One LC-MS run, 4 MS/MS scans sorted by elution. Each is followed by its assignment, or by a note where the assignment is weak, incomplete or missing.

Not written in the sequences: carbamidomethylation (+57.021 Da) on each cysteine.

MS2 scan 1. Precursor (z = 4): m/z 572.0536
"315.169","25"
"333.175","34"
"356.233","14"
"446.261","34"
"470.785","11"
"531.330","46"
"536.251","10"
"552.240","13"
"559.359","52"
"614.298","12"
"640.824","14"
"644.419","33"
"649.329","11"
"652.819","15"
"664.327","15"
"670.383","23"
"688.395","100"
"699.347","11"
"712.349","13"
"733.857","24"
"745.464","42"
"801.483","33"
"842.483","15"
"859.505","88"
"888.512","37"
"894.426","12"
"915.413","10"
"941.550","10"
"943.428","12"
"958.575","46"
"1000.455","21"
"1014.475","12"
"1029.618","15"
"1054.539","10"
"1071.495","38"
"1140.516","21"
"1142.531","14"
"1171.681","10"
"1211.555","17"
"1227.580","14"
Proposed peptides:
#1 VGVAGVM[+15.9949]SHISTGGGASLELLEGK | fairly confident, 90%
Peak labels:
315.17	y3-H2O
333.18	y3
446.26	y4
670.38	y6-H2O
688.40	y6
699.35	b16(2+)
733.86	b17-H2O(2+)
801.48	y7
888.51	y8
1054.54	b11

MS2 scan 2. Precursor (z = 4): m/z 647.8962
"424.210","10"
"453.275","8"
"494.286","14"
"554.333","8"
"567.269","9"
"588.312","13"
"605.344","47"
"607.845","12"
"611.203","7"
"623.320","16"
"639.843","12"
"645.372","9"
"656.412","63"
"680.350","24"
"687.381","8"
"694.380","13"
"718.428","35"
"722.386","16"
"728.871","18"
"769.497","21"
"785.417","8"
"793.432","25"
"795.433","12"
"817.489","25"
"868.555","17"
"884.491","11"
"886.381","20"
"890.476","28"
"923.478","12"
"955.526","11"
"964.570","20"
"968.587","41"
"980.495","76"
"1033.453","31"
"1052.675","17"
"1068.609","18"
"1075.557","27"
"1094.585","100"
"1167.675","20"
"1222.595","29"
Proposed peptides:
#1 AAALNIVPTSTGAAKAVALVLPNLKGK | tentative, 60%
Peak labels:
554.33	b6
656.41	y6
769.50	y7
968.59	y20(2+)

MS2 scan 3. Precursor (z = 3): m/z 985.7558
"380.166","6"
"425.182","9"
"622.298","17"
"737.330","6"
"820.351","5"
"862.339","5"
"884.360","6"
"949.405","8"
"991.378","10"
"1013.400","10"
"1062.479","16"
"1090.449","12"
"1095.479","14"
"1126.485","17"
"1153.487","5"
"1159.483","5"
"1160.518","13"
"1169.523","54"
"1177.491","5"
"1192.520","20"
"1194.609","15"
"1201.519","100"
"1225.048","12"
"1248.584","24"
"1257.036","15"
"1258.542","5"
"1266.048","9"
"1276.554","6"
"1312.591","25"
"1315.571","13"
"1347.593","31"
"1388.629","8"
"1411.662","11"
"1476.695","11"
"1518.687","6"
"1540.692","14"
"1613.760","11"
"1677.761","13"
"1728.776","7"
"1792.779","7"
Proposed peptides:
#1 FNYEPDSYFDHEVSVLEM[+15.9949]DGQFDR | confident, 99%
Peak labels:
425.18	b3
622.30	y5
737.33	y6
884.36	y7
949.41	y8-CH4SO
1013.40	y8
1095.48	y18(2+)
1126.49	y9
1169.52	y20-CH4SO(2+)
1192.52	y20-H2O(2+)
1201.52	y20(2+)
1248.58	y11-CH4SO
1257.04	y21-H2O(2+)
1266.05	y21(2+)
1312.59	y11
1315.57	y22-CH4SO(2+)
1347.59	y22(2+)
1411.66	y12
1476.70	y13-CH4SO
1540.69	y13
1613.76	y14-CH4SO
1677.76	y14
1792.78	y15

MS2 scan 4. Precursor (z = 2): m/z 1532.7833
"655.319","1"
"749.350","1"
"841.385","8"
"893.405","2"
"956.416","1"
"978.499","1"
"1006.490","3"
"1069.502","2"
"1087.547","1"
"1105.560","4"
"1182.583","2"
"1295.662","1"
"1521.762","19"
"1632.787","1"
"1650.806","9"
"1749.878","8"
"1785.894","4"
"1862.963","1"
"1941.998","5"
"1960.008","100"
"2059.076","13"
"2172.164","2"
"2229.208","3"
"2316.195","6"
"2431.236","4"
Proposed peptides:
#1 YAAISQDSGLVPIVEPEILLDGEHDIDR | confident, 99%
Peak labels:
655.32	y5
749.35	b7
841.39	y7
893.41	b9
956.42	y8
978.50	a10
1006.49	b10
1069.50	y9
1087.55	b11-H2O
1105.56	b11
1182.58	y10
1295.66	y11
1521.76	y13
1632.79	y14-H2O
1650.81	y14
1749.88	y15
1862.96	y16
1942.00	y17-H2O
1960.01	y17
2059.08	y18
2172.16	y19
2229.21	y20
2431.24	y22

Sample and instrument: The sample comes from Arabidopsis thaliana. Protease: trypsin. Tandem mass spectra were obtained on Q Exactive.